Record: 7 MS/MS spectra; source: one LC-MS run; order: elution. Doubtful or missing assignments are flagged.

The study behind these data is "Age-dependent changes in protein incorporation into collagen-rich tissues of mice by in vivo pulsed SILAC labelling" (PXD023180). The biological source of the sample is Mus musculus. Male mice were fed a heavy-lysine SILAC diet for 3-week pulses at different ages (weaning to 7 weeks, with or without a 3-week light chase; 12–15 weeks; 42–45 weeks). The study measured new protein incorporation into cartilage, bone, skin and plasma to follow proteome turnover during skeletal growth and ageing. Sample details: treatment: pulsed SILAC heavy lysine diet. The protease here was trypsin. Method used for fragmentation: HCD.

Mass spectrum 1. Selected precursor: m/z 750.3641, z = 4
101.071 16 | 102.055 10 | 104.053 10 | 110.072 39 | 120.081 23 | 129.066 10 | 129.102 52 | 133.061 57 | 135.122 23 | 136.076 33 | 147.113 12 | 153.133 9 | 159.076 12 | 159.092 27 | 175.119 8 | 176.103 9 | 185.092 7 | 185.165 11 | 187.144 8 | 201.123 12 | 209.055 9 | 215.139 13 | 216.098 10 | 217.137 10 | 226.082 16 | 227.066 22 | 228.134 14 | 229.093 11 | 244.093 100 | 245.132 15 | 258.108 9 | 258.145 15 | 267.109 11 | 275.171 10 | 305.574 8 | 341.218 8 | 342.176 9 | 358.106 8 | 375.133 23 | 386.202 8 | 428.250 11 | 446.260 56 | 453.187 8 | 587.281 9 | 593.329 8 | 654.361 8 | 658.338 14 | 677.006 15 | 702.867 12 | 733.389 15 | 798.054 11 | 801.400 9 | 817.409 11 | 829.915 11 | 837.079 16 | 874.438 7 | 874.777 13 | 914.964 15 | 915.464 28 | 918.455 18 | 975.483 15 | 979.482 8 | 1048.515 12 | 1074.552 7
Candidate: DQMLVQWHEPVNDGGSKVTGYHLEQK picked at isotope +3
Estimated confidence: uncertain
Not ruled out: DQMLVQ(deam)WHEPVNDGGSKVTGYHLEQK picked at isotope +2 - outside chance; DQMLVQWHEPVN(deam)DGGSKVTGYHLEQK picked at isotope +2 - outside chance
Either deamidation, or the instrument picked a heavier isotope.
Neutral mass: 2997.427 Da (M+3 peak)
Interpreted peaks under the best match: 101.07 is imm Q; 102.06 is imm E; 104.05 is imm M; 110.07 is imm H; 129.10 is y1-18; 136.08 is imm Y; 147.11 is y1; 159.09 is imm W; 216.10 is a2; 226.08 is b2-18; 227.07 is b2-17; 244.09 is b2; 258.15 is y2-17; 275.17 is y2; 341.22 is internal LVQ; 358.11 is b3-17; 375.13 is b3; 386.20 is y3-18; 453.19 is internal WHE; 587.28 is b5; 654.36 is y5; 817.41 is y6; 874.44 is y7; 914.96 is y17(2+); 915.46 is y17(2+) iso1; 975.48 is y8; 979.48 is y18(2+); 1074.55 is y9

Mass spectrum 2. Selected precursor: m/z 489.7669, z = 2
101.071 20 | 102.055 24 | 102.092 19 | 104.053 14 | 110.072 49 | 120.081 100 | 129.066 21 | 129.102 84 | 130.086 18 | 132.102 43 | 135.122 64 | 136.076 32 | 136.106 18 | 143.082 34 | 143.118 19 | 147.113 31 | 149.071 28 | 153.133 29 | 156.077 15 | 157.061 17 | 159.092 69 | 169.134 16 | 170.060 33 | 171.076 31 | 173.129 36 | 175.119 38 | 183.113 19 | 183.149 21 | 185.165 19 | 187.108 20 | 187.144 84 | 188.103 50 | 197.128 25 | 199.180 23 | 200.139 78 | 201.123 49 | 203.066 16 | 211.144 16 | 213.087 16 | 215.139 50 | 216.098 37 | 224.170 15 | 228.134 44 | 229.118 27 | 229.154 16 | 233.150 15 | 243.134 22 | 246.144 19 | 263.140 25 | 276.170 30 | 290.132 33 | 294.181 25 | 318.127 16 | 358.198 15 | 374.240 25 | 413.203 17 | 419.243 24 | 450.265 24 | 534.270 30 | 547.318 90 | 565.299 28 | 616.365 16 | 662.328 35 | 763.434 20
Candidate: NTFKIENL
Estimated confidence: uncertain
Not ruled out: none
Neutral mass: 977.519 Da
Interpreted peaks: 102.06 is imm E; 120.08 is imm F; 132.10 is y1; 188.10 is a2; 216.10 is b2; 228.13 is y2-18; 229.12 is y2-17; 246.14 is y2; 616.37 is y5; 763.43 is y6

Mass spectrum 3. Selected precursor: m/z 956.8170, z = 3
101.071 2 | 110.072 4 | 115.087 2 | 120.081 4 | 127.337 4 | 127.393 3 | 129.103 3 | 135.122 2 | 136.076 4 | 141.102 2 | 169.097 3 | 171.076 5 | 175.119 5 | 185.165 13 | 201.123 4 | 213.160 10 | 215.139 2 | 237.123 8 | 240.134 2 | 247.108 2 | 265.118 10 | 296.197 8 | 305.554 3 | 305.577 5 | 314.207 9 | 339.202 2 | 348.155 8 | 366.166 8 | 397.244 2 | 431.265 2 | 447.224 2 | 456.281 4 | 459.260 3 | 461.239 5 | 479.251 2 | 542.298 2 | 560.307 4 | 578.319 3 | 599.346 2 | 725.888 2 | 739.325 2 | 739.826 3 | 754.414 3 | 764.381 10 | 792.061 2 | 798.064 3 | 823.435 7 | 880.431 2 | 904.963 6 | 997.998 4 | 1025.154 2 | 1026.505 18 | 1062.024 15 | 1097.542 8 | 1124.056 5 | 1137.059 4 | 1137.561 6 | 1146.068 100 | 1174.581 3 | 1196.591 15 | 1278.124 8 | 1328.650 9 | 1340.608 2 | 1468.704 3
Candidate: LVTYTPAAGGETQEVTVRGDTTTTMLR
Estimated confidence: probable
Not ruled out: none
Modified residues: none; Elemental formula: C121H202N34O44S; Mass error: -1.5 ppm; Neutral mass: 2867.429 Da
Interpreted peaks: 101.07 is imm Q; 136.08 is imm Y; 141.10 is internal PA-28; 169.10 is internal PA; 175.12 is y1; 185.17 is a2; 201.12 is internal VT; 213.16 is b2; 237.12 is internal TY-28; 240.13 is internal PAA; 247.11 is internal TY-18; 265.12 is internal TY; 296.20 is b3-18; 314.21 is b3; 348.16 is internal TYT-18; 366.17 is internal TYT; 447.22 is internal TTML; 459.26 is b4-18; 560.31 is b5-18; 578.32 is b5; 725.89 is y13(2+); 823.44 is y7; 904.96 is y16(2+); 998.00 is y18(2+); 1026.51 is y19(2+); 1062.02 is y20(2+); 1097.54 is y21(2+); 1137.06 is y22-18(2+); 1137.56 is y22-17(2+); 1146.07 is y22(2+); 1196.59 is y23(2+); 1278.12 is y24(2+); 1328.65 is y25(2+)

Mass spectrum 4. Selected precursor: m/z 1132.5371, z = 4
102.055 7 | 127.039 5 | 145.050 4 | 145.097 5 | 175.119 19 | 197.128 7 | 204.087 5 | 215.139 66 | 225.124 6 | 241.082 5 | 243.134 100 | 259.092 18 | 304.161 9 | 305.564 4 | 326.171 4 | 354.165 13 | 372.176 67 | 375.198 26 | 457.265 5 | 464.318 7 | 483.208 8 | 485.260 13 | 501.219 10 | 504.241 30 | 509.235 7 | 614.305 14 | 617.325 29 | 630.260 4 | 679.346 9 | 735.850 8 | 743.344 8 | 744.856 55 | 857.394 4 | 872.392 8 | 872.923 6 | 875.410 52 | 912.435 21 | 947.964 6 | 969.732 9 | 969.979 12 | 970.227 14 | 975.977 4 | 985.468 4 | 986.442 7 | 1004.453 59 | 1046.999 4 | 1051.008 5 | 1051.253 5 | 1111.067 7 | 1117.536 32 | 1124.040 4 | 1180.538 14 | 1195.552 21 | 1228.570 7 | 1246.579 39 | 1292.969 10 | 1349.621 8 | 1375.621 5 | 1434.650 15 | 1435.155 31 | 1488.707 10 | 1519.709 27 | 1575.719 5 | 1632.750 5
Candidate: LEELELLVSSLREQC(cam)TMGTGC(cam)C(cam)LQPAEGRLDTRPFC(cam)SGR picked at isotope +1
Estimated confidence: uncertain
Not ruled out: LEELELLVSSLREQ(deam)C(cam)TMGTGC(cam)C(cam)LQPAEGRLDTRPFC(cam)SGR - outside chance; LEELELLVSSLREQC(cam)TMGTGC(cam)C(cam)LQ(deam)PAEGRLDTRPFC(cam)SGR - outside chance
Either deamidation, or the instrument picked a heavier isotope.
Neutral mass: 4526.119 Da (M+1 peak)
Interpreted peaks under the best match: 102.06 is imm E; 175.12 is y1; 215.14 is a2; 225.12 is b2-18; 243.13 is b2; 354.17 is b3-18; 372.18 is b3; 457.27 is a4; 485.26 is b4; 501.22 is internal EELE; 614.31 is b5; 1195.55 is b21-17(2+); 1488.71 is b26(2+)

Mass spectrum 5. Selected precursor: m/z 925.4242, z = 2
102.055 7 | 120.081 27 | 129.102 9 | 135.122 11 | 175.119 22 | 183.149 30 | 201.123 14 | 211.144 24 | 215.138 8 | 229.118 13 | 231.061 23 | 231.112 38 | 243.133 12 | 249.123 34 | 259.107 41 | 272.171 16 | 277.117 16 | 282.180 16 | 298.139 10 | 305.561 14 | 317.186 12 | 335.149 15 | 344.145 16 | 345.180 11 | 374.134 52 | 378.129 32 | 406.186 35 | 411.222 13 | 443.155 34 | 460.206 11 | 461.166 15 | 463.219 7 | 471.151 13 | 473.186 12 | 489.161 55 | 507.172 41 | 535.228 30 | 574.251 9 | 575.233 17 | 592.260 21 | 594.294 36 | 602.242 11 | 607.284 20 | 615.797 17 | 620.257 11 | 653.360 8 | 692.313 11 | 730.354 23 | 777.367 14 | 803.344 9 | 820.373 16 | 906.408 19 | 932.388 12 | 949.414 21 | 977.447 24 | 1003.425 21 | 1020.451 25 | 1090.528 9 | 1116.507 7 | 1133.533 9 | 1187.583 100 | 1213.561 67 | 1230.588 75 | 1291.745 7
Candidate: EFDDLPLAEQR(cit)EAC(cam)R
Estimated confidence: probable
Not ruled out: none
Modified residues: citrullination on R11 and carbamidomethylation on C14; Elemental formula: C77H120N22O29S; Mass error: +1.4 ppm; Neutral mass: 1848.834 Da
Interpreted peaks: 102.06 is a1; 120.08 is imm F; 175.12 is y1; 183.15 is internal LP-28; 201.12 is internal DL-28; 211.14 is internal LP; 229.12 is internal DL; 231.06 is internal DD; 249.12 is a2; 259.11 is b2-18; 277.12 is b2; 282.18 is internal PLA; 335.15 is y2; 344.15 is internal DDL; 374.13 is b3-18; 378.13 is internal FDD; 406.19 is y3; 411.22 is internal PLAE; 489.16 is b4-18; 507.17 is b4; 535.23 is y4; 592.26 is a5; 602.24 is b5-18; 607.28 is y10-17(2+); 615.80 is y10(2+); 620.26 is b5; 692.31 is y5; 803.34 is y6-17; 820.37 is y6; 932.39 is y7-17; 949.41 is y7; 1003.43 is y8-17; 1020.45 is y8; 1116.51 is y9-17; 1133.53 is y9; 1213.56 is y10-17; 1230.59 is y10

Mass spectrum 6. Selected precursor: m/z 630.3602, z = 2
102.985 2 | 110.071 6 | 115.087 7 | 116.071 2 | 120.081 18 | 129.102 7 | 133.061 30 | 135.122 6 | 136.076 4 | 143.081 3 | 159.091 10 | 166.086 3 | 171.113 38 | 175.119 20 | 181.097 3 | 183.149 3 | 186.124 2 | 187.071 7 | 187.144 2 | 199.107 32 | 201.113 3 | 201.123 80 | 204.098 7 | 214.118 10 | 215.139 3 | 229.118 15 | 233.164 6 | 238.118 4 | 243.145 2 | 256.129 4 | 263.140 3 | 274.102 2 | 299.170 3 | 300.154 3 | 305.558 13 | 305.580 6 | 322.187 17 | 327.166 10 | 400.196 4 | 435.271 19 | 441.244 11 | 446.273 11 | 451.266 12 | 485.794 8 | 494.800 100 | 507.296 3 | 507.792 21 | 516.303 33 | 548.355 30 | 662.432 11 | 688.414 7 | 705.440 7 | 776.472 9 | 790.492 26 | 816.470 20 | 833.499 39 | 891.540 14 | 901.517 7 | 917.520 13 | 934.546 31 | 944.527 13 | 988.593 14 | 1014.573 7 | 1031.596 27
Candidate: DLPTGAR(cit)ILFR
Estimated confidence: probable
Not ruled out: none
Modified residues: citrullination on R7; Elemental formula: C57H94N16O16; Mass error: +2.0 ppm; Neutral mass: 1258.706 Da
Interpreted peaks: 120.08 is imm F; 171.11 is internal PT-28; 175.12 is y1; 181.10 is internal PT-18; 199.11 is internal PT; 201.12 is a2; 229.12 is b2; 238.12 is internal PTG-18; 256.13 is internal PTG; 322.19 is y2; 327.17 is internal PTGA; 435.27 is y3; 507.30 is y9-18(2+); 507.79 is y9-17(2+); 516.30 is y9(2+); 548.36 is y4; 688.41 is y5-17; 705.44 is y5; 776.47 is y6; 816.47 is y7-17; 833.50 is y7; 917.52 is y8-17; 934.55 is y8; 1014.57 is y9-17; 1031.60 is y9

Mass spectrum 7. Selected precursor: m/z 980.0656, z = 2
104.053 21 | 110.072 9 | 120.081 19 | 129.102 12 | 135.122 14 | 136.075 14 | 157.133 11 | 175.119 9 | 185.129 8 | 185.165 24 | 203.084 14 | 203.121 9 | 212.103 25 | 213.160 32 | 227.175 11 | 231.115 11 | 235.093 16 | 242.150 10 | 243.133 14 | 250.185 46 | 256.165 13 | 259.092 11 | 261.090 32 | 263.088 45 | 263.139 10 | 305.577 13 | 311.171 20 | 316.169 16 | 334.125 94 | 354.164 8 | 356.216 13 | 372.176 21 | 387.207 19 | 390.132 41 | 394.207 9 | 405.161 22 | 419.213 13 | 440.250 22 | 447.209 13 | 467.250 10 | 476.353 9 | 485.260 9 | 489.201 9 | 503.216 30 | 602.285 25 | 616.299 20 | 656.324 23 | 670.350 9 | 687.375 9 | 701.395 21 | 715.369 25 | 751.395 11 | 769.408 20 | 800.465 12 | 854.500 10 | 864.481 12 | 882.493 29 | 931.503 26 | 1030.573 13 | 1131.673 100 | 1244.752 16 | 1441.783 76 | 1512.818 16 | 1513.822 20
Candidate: LVMEELLPTLQTDLLPK(+6)
Estimated confidence: favoured
Not ruled out: none
Neutral mass: 1958.117 Da
Interpreted peaks: 104.05 is imm M; 135.12 is y1-18; 185.17 is a2; 213.16 is b2; 250.19 is y2; 354.16 is internal EEL-18; 356.22 is internal ELL; 372.18 is internal EEL; 390.13 is internal MEE; 440.25 is internal PTLQ; 476.35 is y4; 485.26 is internal EELL; 489.20 is internal VMEE; 503.22 is internal MEEL; 602.29 is b5; 656.32 is internal PTLQTD; 687.38 is a6; 715.37 is b6; 1131.67 is y10; 1244.75 is y11